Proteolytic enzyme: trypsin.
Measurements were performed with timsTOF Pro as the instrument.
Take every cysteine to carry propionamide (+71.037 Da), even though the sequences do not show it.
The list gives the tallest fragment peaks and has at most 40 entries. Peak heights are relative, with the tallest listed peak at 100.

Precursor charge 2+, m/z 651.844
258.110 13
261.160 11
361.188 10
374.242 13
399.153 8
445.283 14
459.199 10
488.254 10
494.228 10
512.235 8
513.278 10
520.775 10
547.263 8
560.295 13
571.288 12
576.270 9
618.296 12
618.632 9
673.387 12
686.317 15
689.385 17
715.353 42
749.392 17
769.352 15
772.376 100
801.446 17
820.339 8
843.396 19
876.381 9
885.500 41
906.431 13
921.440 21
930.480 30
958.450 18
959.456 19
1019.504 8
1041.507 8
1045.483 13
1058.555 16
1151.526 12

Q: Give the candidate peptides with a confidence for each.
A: MLQEQLDAINK, 0.99

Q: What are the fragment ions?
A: 261.160 is y2; 374.242 is y3; 445.283 is y4; 560.295 is y5; 673.387 is y6; 801.446 is y7; 930.480 is y8; 1058.555 is y9; 1041.507 is y9-NH3; 520.775 is y9-H2O^2

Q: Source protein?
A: Liprin-alpha-1 (PPFIA1, Q13136), residues 631 to 641 (not unique: other genes encoding it, 1).

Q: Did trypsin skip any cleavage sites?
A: Zero.

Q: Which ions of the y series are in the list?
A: y2, y3, y4, y5, y6, y7, y8 and y9.